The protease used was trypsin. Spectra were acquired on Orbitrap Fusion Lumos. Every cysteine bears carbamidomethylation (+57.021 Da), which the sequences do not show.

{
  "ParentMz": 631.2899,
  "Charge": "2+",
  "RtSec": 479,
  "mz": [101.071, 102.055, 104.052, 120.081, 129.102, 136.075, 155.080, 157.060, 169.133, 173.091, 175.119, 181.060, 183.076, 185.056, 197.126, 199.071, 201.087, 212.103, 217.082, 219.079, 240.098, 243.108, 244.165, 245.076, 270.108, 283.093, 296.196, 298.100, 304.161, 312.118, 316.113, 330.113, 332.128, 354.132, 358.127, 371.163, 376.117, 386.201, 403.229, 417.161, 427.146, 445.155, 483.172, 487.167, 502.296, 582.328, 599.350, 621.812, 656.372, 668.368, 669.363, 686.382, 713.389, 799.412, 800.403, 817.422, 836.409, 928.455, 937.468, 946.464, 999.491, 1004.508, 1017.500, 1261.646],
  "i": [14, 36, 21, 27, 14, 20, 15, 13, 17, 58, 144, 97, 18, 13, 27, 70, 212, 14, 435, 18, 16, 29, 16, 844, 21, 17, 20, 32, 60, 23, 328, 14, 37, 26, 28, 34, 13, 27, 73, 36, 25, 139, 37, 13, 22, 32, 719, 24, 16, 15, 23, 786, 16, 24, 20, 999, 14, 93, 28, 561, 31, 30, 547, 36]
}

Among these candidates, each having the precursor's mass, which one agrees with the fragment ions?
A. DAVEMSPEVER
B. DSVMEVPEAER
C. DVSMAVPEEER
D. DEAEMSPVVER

D. b and y ion matches: 3 for A, 2 for B, 2 for C and 12 for D.

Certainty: confident
Annotation: 102.06 (immonium E), 104.05 (immonium M), 169.13 (internal PV-CO), 173.09 (internal EA-CO), 175.12 (y1), 183.08 (internal EA-H2O), 197.13 (internal PV), 201.09 (internal EA), 217.08 (a2), 219.08 (internal MS), 245.08 (b2), 296.20 (internal PVV), 298.10 (b3-H2O), 304.16 (y2), 316.11 (b3), 332.13 (internal AEM), 386.20 (y3-NH3), 403.23 (y3), 417.16 (a4), 427.15 (b4-H2O), 445.16 (b4), 502.30 (y4), 582.33 (y5-NH3), 599.35 (y5), 668.37 (y6-H2O), 686.38 (y6), 799.41 (y7-H2O), 800.40 (y7-NH3), 817.42 (y7), 928.46 (y8-H2O), 946.46 (y8), 999.49 (y9-H2O), 1017.50 (y9)